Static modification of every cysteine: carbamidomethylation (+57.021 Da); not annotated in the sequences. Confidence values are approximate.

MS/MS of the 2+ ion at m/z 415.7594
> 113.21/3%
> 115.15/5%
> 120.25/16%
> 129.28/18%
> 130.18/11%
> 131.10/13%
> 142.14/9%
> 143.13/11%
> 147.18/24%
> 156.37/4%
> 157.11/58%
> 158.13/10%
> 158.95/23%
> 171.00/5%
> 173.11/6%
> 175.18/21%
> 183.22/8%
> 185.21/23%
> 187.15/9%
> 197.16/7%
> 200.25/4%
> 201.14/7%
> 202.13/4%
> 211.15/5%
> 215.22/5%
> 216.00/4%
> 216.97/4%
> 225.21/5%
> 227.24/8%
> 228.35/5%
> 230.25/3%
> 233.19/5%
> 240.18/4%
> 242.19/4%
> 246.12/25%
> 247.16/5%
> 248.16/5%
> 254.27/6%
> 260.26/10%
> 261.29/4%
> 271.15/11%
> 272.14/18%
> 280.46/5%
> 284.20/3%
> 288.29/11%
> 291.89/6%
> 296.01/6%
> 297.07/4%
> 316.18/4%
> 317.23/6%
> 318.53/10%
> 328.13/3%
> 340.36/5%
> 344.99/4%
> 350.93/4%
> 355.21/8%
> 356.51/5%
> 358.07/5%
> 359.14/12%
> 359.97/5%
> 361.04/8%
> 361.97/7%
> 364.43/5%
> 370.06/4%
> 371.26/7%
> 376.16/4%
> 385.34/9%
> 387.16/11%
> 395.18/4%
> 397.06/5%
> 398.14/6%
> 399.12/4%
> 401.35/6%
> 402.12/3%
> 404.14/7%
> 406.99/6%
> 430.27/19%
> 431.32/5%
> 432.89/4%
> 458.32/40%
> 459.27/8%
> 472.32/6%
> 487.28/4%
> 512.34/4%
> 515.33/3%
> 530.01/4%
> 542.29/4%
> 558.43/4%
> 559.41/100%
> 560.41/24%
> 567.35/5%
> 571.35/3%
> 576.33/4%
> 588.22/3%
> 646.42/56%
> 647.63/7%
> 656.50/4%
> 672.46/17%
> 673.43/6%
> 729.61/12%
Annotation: 131.10 a2, 157.11 y1-18, 175.18 y1, 254.27 b3-18, 272.14 b3, 288.29 y2, 355.21 b4-18, 401.35 y3, 430.27 b5, 431.32 b5+i, 458.32 y4, 459.27 y4+i, 559.41 y5, 560.41 y5+i, 656.50 b7, 672.46 y6, 673.43 y6+i, 729.61 y7
Candidate peptides: {"TGITGLLR": "near certain, 99%"}
Calculated monoisotopic mass: 829.5022 Da | Error: +2.5 ppm | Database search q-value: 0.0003 | Neutral mass: 829.504 Da

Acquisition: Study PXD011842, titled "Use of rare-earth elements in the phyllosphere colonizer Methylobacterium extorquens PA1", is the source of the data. Species sampled: Methylorubrum extorquens PA1. Sample details: strain: PA1; material: bacterial cells. The proteins underwent trypsin digestion. The instrument was Orbitrap Fusion, and the fragmentation method was HCD. Expect fragment mass errors of up to 0.5 m/z.